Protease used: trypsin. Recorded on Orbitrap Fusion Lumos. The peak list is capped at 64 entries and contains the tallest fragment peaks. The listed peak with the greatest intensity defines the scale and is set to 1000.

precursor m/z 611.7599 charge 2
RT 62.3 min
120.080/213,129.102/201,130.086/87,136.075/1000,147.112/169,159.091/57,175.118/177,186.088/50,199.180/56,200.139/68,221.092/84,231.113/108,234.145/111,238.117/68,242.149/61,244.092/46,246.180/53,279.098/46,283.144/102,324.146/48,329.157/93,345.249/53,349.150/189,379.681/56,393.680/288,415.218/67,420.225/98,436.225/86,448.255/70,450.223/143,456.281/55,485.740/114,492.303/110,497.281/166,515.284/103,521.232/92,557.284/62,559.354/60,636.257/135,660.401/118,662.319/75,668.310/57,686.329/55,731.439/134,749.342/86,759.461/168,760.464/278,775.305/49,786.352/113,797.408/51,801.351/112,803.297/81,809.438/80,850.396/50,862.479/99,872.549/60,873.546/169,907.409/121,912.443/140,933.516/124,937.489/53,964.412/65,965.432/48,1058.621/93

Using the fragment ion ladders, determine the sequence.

Precursor: m/z 611.7599; charge: 2+; neutral mass: 1221.505 Da.

Reading from the C-terminal end, the y series starts at water plus a proton (19.018):
y1 147.112: +128.094 = K
y2 234.145: +87.033 = S
y3 420.225: +186.080 = W
y4 557.284: +137.059 = H
y5 686.329: +129.045 = E
y6 801.351: +115.022 = D
y7 964.412: +163.061 = Y
Interval from the last y ion to the full peptide (MH+): 258.10 = perhaps E + E

Combined: [258.10]YDEHWSK. These steps give only the mass of each gap.

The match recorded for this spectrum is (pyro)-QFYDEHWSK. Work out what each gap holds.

258.10 = (pyro)-QF (calculated 258.100)
The whole peptide comes to 1221.509 Da, against 1221.505 measured.

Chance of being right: 99%
Peak identities: 147.112 -> y1+, 234.145 -> y2+, 420.225 -> y3+, 557.284 -> y4+, 686.329 -> y5+, 801.351 -> y6+, 964.412 -> y7+, 803.297 -> b6+, 129.102 -> y1-H2O+, 130.086 -> y1-NH3+, 668.310 -> y5-H2O+, 231.113 -> a2+, 775.305 -> a6+, 120.080 -> Imm-F, 136.075 -> Imm-Y, 159.091 -> Imm-W